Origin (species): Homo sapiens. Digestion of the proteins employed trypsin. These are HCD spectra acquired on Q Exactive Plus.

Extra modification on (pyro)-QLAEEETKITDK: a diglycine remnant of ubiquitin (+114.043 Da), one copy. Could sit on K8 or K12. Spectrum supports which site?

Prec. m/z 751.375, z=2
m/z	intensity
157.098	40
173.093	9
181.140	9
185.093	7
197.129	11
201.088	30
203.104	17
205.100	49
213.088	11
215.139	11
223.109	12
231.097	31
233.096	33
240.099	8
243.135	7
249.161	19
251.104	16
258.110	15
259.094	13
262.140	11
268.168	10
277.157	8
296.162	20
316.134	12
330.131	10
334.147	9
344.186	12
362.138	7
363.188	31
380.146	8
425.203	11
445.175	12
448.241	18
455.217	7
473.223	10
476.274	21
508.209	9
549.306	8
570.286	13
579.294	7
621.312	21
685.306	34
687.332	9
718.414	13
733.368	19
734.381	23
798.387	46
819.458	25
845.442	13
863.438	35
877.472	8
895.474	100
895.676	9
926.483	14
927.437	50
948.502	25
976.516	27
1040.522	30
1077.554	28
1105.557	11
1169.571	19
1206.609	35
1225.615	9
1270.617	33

Position of the modification: K8. Written out: (pyro)-QLAEEETK(gg)ITDK. The evidence from y3 at 363.188, y4 at 476.274 and b9^2 at 570.286 fits K8 and not K12.

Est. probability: 99%
Ions assigned: 197.129 is a2, 262.140 is y2, 268.168 is a3, 296.162 is b3, 363.188 is y3, 425.203 is b4, 476.274 is y4, 570.286 is b9^2, 718.414 is y5, 819.458 is y6, 948.502 is y7, 1077.554 is y8